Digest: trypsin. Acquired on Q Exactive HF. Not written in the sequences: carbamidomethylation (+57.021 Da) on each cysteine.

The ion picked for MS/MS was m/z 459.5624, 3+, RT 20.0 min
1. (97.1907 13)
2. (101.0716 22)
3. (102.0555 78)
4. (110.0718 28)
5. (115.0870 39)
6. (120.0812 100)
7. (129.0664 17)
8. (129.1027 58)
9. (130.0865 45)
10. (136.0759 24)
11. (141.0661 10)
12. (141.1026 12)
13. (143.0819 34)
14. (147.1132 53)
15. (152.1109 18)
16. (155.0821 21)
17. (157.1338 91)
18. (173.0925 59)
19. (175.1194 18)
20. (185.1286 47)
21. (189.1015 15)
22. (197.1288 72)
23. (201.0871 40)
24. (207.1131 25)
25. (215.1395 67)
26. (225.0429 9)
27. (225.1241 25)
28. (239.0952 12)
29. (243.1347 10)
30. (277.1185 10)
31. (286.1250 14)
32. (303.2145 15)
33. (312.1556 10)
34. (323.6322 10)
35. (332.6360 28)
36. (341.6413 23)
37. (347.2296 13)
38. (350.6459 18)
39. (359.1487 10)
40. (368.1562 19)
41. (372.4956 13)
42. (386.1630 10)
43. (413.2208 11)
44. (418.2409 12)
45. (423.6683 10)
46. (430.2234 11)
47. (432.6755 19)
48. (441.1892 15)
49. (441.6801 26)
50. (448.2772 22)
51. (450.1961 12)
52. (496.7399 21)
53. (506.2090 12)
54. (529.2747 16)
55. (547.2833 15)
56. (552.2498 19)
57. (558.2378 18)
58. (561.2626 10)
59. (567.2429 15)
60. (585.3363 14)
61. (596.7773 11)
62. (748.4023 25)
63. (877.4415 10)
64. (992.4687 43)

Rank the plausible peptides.
LAAEDEYHTSLK
How sure: 99%
Other contenders: -

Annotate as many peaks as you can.
102.06: immonium E, 110.07: immonium H, 129.10: y1-H2O, 130.09: y1-NH3, 136.08: immonium Y, 147.11: y1, 157.13: a2, 185.13: b2, 347.23: y3, 430.22: y7-H2O++, 448.28: y4, 496.74: y8++, 552.25: y9-H2O++, 561.26: y9++, 585.34: y5, 596.78: y10++, 748.40: y6, 877.44: y7, 992.47: y8

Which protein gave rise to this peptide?
Apolipophorins (Q9U943, Locusta migratoria), residues 1371 to 1382.

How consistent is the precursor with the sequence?
The error is +2.5 ppm relative to the theoretical m/z of 459.5613.

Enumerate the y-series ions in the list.
y1, y3, y4, y5, y6, y7, y8, y9 and y10.